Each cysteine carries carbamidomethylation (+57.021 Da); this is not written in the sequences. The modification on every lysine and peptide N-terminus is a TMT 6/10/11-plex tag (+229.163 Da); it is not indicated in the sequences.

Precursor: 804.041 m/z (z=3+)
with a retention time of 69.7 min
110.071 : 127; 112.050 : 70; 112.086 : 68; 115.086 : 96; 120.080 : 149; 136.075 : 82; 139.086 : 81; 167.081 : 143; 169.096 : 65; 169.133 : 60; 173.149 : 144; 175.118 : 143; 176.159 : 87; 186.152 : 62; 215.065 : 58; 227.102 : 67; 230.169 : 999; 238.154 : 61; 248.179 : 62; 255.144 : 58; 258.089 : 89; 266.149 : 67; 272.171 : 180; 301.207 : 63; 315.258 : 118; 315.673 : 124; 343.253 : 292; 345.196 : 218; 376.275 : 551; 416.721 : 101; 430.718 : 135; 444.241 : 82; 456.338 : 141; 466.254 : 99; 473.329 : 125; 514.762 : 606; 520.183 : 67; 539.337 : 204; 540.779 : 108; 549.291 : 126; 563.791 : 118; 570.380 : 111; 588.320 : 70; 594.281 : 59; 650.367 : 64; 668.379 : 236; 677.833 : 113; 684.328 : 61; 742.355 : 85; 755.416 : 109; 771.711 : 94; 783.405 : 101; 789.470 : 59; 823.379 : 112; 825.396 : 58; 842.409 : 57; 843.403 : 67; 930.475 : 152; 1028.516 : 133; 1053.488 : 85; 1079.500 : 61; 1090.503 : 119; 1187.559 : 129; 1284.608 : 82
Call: DERETVS(+79.97)PPCFDEYK, very high
Modifications: phosphorylation on S7 | Monoisotopic mass: 2409.0965 Da | Share of listed intensity explained: 52% | Backbone bonds with an ion: 11 of 14 | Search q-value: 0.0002 | From protein: PR domain zinc finger protein 2 (PRDM2, Q13029) | Species: Homo sapiens | Measured neutral mass: 2409.101 Da | Residues whose order the peaks leave open: E2-R3, E4-T5, V6-S7
What each peak is: {"y1": 376.275, "y2": 539.337, "y3": 668.379, "y4": 783.405, "y5": 930.475, "y6": 1090.503, "y7": 1187.559, "y7^2+": 594.281, "y8": 1284.608, "b1": 345.196, "b3^2+": 315.673, "b5^2+": 430.718, "y3-H2O": 650.367, "b4-NH3": 742.355, "b5-NH3": 843.403, "b7-H3PO4": 1028.516, "b7-H3PO4^2+": 514.762, "int. PCFD": 520.183, "imm(R-NH3)": 112.086, "imm(F)": 120.080, "imm(Y)": 136.075, "intact tag": 230.169}

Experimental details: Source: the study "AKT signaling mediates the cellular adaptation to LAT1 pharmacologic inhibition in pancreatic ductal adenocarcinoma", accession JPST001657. Source organism: Homo sapiens. The study asks how pancreatic cancer cells adapt to pharmacologic inhibition of the amino acid transporter LAT1. MIA PaCa-2 cells were treated with the LAT1 inhibitor JPH203, and a second experiment combined it with the AKT inhibitor MK-2206. Each experiment is one TMT-multiplexed set: the phosphoproteomics set was enriched by IMAC and run as several fractions, and the combination set was run as two runs. Proteolytic enzyme: trypsin. The instrument used was Q Exactive.